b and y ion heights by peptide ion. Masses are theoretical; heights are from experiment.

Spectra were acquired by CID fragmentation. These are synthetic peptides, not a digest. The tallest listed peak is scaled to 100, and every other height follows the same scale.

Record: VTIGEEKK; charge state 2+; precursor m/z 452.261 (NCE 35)
<peaks>
MZ 147.113; y 11; ann y1
MZ 201.123; y 27; ann b2
MZ 275.208; y 28; ann y2
MZ 352.203; y 47; ann y6 2+
MZ 371.229; y 3; ann b4
MZ 379.208; y 3; ann b7 2+
MZ 402.727; y 54; ann y7 2+
MZ 404.250; y 10; ann y3
MZ 500.271; y 4; ann b5
MZ 533.293; y 6; ann y4
MZ 590.314; y 67; ann y5
MZ 629.314; y 16; ann b6
MZ 703.398; y 100; ann y6
MZ 757.409; y 12; ann b7
MZ 804.446; y 16; ann y7
</peaks>

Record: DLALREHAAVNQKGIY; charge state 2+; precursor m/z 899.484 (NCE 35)
<peaks>
MZ 300.155; y 2; ann b3
MZ 413.239; y 2; ann b4
MZ 453.743; y 3; ann b8 2+
MZ 480.282; y 12; ann y4
MZ 489.262; y 6; ann b9 2+
MZ 538.796; y 6; ann b10 2+
MZ 569.341; y 7; ann b5
MZ 595.817; y 8; ann b11 2+
MZ 608.340; y 4; ann y5
MZ 659.847; y 29; ann b12 2+
MZ 693.368; y 3; ann y12 2+
MZ 698.383; y 15; ann b6
MZ 722.383; y 21; ann y6
MZ 723.894; y 43; ann b13 2+
MZ 749.910; y 5; ann y13 2+
MZ 752.405; y 59; ann b14 2+
MZ 785.428; y 8; ann y14 2+
MZ 808.947; y 100; ann b15 2+
MZ 821.452; y 10; ann y7
MZ 835.442; y 38; ann b7
MZ 841.970; y 59; ann y15 2+
MZ 892.489; y 2; ann y8
MZ 906.479; y 22; ann b8
MZ 963.526; y 11; ann y9
MZ 977.516; y 32; ann b9
MZ 1076.585; y 70; ann b10
MZ 1100.585; y 9; ann y10
MZ 1190.628; y 23; ann b11
MZ 1229.627; y 3; ann y11
MZ 1318.686; y 19; ann b12
MZ 1385.728; y 2; ann y12
MZ 1446.781; y 1; ann b13
MZ 1498.812; y 1; ann y13
</peaks>

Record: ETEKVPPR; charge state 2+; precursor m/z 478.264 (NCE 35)
<peaks>
MZ 175.119; y 5; ann y1
MZ 272.172; y 3; ann y2
MZ 298.698; y 5; ann y5 2+
MZ 360.140; y 2; ann b3
MZ 363.219; y 4; ann y6 2+
MZ 369.224; y 100; ann y3
MZ 413.743; y 16; ann y7 2+
MZ 468.293; y 26; ann y4
MZ 488.235; y 5; ann b4
MZ 587.304; y 18; ann b5
MZ 596.388; y 10; ann y5
MZ 725.430; y 5; ann y6
</peaks>

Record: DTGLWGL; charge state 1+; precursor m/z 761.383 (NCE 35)
<peaks>
MZ 274.103; y 3; ann b3
MZ 375.203; y 27; ann y3
MZ 387.187; y 12; ann b4
MZ 488.287; y 1; ann y4
MZ 545.308; y 15; ann y5
MZ 573.267; y 100; ann b5
MZ 630.288; y 31; ann b6
MZ 646.356; y 10; ann y6
</peaks>

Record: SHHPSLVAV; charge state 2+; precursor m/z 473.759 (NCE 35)
<peaks>
MZ 189.123; y 11; ann y2
MZ 225.098; y 1; ann b2
MZ 288.192; y 2; ann y3
MZ 330.167; y 1; ann b6 2+
MZ 362.157; y 3; ann b3
MZ 379.701; y 22; ann b7 2+
MZ 401.276; y 6; ann y4
MZ 415.219; y 100; ann b8 2+
MZ 585.361; y 4; ann y6
MZ 659.326; y 6; ann b6
MZ 722.420; y 1; ann y7
MZ 758.394; y 27; ann b7
MZ 829.432; y 6; ann b8
</peaks>

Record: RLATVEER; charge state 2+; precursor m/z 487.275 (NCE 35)
<peaks>
MZ 175.119; y 58; ann y1
MZ 270.192; y 4; ann b2
MZ 304.162; y 87; ann y2
MZ 341.230; y 5; ann b3
MZ 400.219; y 3; ann b7 2+
MZ 409.224; y 2; ann y7 2+
MZ 433.204; y 4; ann y3
MZ 442.277; y 8; ann b4
MZ 532.273; y 2; ann y4
MZ 541.346; y 20; ann b5
MZ 633.320; y 5; ann y5
MZ 670.388; y 100; ann b6
MZ 704.357; y 20; ann y6
MZ 799.431; y 90; ann b7
MZ 817.441; y 30; ann y7
</peaks>

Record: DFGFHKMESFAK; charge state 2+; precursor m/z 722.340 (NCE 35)
<peaks>
MZ 218.150; y 2; ann y2
MZ 263.103; y 3; ann b2
MZ 320.124; y 6; ann b3
MZ 365.218; y 3; ann y3
MZ 452.250; y 11; ann y4
MZ 467.193; y 2; ann b4
MZ 489.247; y 14; ann y8 2+
MZ 562.781; y 7; ann y9 2+
MZ 581.293; y 5; ann y5
MZ 591.292; y 22; ann y10 2+
MZ 604.251; y 10; ann b5
MZ 613.769; y 1; ann b10 2+
MZ 649.287; y 4; ann b11 2+
MZ 664.826; y 100; ann y11 2+
MZ 712.333; y 25; ann y6
MZ 732.346; y 4; ann b6
MZ 840.428; y 19; ann y7
MZ 863.387; y 3; ann b7
MZ 977.487; y 19; ann y8
MZ 992.429; y 12; ann b8
MZ 1079.462; y 2; ann b9
MZ 1124.556; y 2; ann y9
MZ 1181.577; y 3; ann y10
MZ 1226.530; y 4; ann b10
MZ 1297.567; y 8; ann b11
</peaks>

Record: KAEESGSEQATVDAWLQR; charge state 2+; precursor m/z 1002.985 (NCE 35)
<peaks>
MZ 303.178; y 6; ann y2
MZ 329.182; y 4; ann b3
MZ 416.262; y 17; ann y3
MZ 458.225; y 4; ann b4
MZ 473.709; y 4; ann b9 2+
MZ 509.228; y 4; ann b10 2+
MZ 530.283; y 4; ann y9 2+
MZ 545.257; y 4; ann b5
MZ 559.752; y 12; ann b11 2+
MZ 602.341; y 15; ann y4
MZ 609.286; y 4; ann b12 2+
MZ 658.833; y 8; ann y11 2+
MZ 666.799; y 4; ann b13 2+
MZ 673.378; y 100; ann y5
MZ 689.310; y 10; ann b7
MZ 730.860; y 4; ann y13 2+
MZ 774.376; y 12; ann y14 2+
MZ 788.405; y 50; ann y6
MZ 795.358; y 8; ann b15 2+
MZ 818.353; y 33; ann b8
MZ 838.897; y 29; ann y15 2+
MZ 887.473; y 33; ann y7
MZ 903.419; y 13; ann y16 2+
MZ 915.929; y 6; ann b17 2+
MZ 938.937; y 42; ann y17 2+
MZ 946.411; y 19; ann b9
MZ 988.521; y 46; ann y8
MZ 1017.448; y 4; ann b10
MZ 1059.558; y 33; ann y9
MZ 1118.496; y 10; ann b11
MZ 1187.617; y 29; ann y10
MZ 1217.564; y 13; ann b12
MZ 1316.659; y 12; ann y11
MZ 1332.591; y 48; ann b13
MZ 1403.691; y 12; ann y12
MZ 1460.713; y 15; ann y13
MZ 1547.745; y 19; ann y14
MZ 1589.708; y 6; ann b15
MZ 1676.787; y 4; ann y15
MZ 1805.830; y 6; ann y16
MZ 1830.850; y 12; ann b17
MZ 1876.867; y 4; ann y17
</peaks>

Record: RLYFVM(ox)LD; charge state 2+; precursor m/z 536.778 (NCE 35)
<peaks>
MZ 247.129; y 18; ann y2
MZ 270.192; y 3; ann b2
MZ 394.164; y 26; ann y3
MZ 413.718; y 29; ann b6 2+
MZ 433.256; y 8; ann b3
MZ 470.260; y 100; ann b7 2+
MZ 493.233; y 8; ann y4
MZ 580.324; y 10; ann b4
MZ 640.301; y 8; ann y5
MZ 679.393; y 24; ann b5
MZ 803.364; y 3; ann y6
MZ 826.428; y 44; ann b6
MZ 939.512; y 6; ann b7
</peaks>

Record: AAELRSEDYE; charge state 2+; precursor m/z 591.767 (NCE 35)
<peaks>
MZ 272.124; y 8; ann b3
MZ 311.124; y 36; ann y2
MZ 314.674; y 1; ann b6 2+
MZ 385.208; y 5; ann b4
MZ 399.667; y 3; ann y6 2+
MZ 426.151; y 14; ann y3
MZ 436.709; y 6; ann b8 2+
MZ 456.209; y 3; ann y7 2+
MZ 518.241; y 65; ann b9 2+
MZ 520.730; y 31; ann y8 2+
MZ 541.309; y 41; ann b5
MZ 555.193; y 9; ann y4
MZ 556.249; y 10; ann y9 2+
MZ 628.341; y 9; ann b6
MZ 642.225; y 23; ann y5
MZ 757.384; y 49; ann b7
MZ 798.326; y 25; ann y6
MZ 872.411; y 82; ann b8
MZ 911.411; y 21; ann y7
MZ 1035.474; y 100; ann b9
MZ 1040.453; y 19; ann y8
</peaks>

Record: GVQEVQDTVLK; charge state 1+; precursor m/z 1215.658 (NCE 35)
<peaks>
MZ 414.198; y 42; ann b4
MZ 460.313; y 100; ann y4
MZ 513.267; y 84; ann b5
MZ 575.340; y 71; ann y5
MZ 641.325; y 32; ann b6
MZ 703.398; y 61; ann y6
MZ 756.352; y 29; ann b7
MZ 802.467; y 74; ann y7
MZ 857.400; y 58; ann b8
MZ 931.509; y 11; ann y8
MZ 956.468; y 42; ann b9
MZ 1059.568; y 11; ann y9
MZ 1069.552; y 21; ann b10
</peaks>

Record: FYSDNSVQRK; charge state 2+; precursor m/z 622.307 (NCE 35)
<peaks>
MZ 303.214; y 11; ann y2
MZ 311.139; y 32; ann b2
MZ 366.212; y 19; ann y6 2+
MZ 398.171; y 8; ann b3
MZ 423.725; y 5; ann y7 2+
MZ 431.272; y 18; ann y3
MZ 467.241; y 90; ann y8 2+
MZ 513.198; y 27; ann b4
MZ 530.341; y 14; ann y4
MZ 548.773; y 51; ann y9 2+
MZ 549.254; y 5; ann b9 2+
MZ 617.373; y 11; ann y5
MZ 714.273; y 8; ann b6
MZ 731.416; y 78; ann y6
MZ 846.443; y 19; ann y7
MZ 933.475; y 100; ann y8
MZ 941.400; y 3; ann b8
MZ 1096.538; y 7; ann y9
MZ 1097.501; y 14; ann b9
</peaks>

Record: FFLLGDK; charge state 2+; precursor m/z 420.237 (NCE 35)
<peaks>
MZ 295.144; y 40; ann b2
MZ 319.161; y 12; ann y3
MZ 408.228; y 10; ann b3
MZ 432.245; y 22; ann y4
MZ 521.312; y 3; ann b4
MZ 545.329; y 100; ann y5
MZ 692.398; y 11; ann y6
MZ 693.361; y 5; ann b6
</peaks>

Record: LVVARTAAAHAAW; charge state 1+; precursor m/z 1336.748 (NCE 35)
<peaks>
MZ 383.265; y 1; ann b4
MZ 484.230; y 6; ann y4
MZ 539.366; y 13; ann b5
MZ 555.267; y 7; ann y5
MZ 626.305; y 14; ann y6
MZ 640.414; y 6; ann b6
MZ 697.342; y 5; ann y7
MZ 711.451; y 4; ann b7
MZ 782.488; y 10; ann b8
MZ 798.389; y 7; ann y8
MZ 853.525; y 22; ann b9
MZ 954.490; y 16; ann y9
MZ 990.584; y 30; ann b10
MZ 1025.528; y 14; ann y10
MZ 1061.621; y 32; ann b11
MZ 1124.596; y 11; ann y11
MZ 1132.659; y 100; ann b12
MZ 1223.664; y 6; ann y12
</peaks>